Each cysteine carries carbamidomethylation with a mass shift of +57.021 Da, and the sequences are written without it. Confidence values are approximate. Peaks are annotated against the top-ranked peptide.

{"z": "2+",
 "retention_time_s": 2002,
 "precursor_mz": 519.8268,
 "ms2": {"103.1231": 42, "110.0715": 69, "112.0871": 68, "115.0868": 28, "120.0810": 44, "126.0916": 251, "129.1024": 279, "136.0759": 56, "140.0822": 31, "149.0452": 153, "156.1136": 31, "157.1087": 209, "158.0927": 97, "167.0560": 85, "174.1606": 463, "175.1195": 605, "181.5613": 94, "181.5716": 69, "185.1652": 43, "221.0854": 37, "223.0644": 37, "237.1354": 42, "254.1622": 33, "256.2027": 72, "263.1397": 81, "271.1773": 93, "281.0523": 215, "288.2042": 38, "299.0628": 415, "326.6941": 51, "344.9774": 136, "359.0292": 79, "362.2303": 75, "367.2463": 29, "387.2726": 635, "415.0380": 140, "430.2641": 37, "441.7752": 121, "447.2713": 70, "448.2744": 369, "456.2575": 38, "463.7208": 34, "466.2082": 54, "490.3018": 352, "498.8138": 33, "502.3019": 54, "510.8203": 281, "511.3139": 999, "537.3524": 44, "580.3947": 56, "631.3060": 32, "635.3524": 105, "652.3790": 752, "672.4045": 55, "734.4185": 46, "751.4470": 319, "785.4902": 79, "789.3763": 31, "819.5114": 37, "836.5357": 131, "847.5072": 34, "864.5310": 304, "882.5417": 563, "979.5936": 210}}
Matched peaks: imm(R-NH3) 112.09 | imm(K(ac)-NH3) 126.09 | y1-H2O 157.11 | y1-NH3 158.09 | y1 175.12 | b2-NH3 237.14 | b2 254.16 | y2-NH3 271.18 | y2 288.20 | b5++ 326.69 | b3 367.25 | y3 387.27 | y7++ 441.78 | y4 502.30 | p-H2O++ 510.82 | p-NH3++ 511.31 | b4 537.35 | b5-NH3 635.35 | b5 652.38 | y5 672.40 | b6-NH3 734.42 | b6 751.45 | y6 785.49 | a7 836.54 | b7-NH3 847.51 | b7 864.53 | y7 882.54
Candidates, best first:
  RPLK[Acetyl]DVLR	99%
Modifications: acetylation on K4
Formula: C46H83N15O12
Theoretical neutral mass: 1037.6346 Da
Precursor mass error: +4.3 ppm
Share of listed intensity explained: 59%
Bond coverage: 7 of 7
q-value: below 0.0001
Source protein: Anthranilate synthase component 1 (TRP2, P00899)
Measured neutral mass: 1037.639 Da
Residues whose order the peaks leave open: none

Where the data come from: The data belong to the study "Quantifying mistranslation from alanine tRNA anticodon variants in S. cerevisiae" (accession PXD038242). Organism: Saccharomyces cerevisiae. Sample details: material: cells; medium: medium lacking leucine and uracil. Proteolytic enzyme: trypsin. Peptides were fragmented with HCD and the spectra were recorded on Orbitrap Eclipse.